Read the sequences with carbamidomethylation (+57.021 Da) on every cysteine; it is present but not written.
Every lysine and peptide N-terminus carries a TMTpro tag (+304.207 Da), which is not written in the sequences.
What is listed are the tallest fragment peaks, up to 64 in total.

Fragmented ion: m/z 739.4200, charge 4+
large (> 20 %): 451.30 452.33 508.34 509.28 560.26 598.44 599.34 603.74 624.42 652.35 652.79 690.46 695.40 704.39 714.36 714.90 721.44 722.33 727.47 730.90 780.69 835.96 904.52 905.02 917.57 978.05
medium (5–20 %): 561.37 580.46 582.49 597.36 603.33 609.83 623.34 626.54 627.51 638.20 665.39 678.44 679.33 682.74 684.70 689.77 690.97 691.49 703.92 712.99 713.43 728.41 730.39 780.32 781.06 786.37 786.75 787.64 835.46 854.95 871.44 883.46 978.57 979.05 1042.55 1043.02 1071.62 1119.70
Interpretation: AKLELTDITDVFEGSEFK
Assignment confidence: confident
Not ruled out: none
Modifications: only the fixed ones
Theoretical neutral mass: 2953.6470 Da
Error: +1.3 ppm
Cleavages seen: 8 of 17
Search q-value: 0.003
Source protein: Aspartate--tRNA ligase (aspS, A0A291QBJ1)
Position in protein: 295-312
Peaks accounted for:
y2 598.44
y1 451.30
b11++ 905.02
a2 780.69
y2 M+1 599.34
b12++ 978.05
b7++ 690.46
y3 727.47
b5++ 582.49
y5 871.44
b13++ 1042.55
y3 M+1 728.41

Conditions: In terms of species, the sample is from Streptomyces formicae. Recorded for this sample: material: whole-cell biomass; medium: SFM agar; time: 5 days growth. The enzyme used for digestion was trypsin. Spectra from Orbitrap Eclipse, fragmentation method CID. Fragment masses are of low resolution, good to about 0.5 m/z.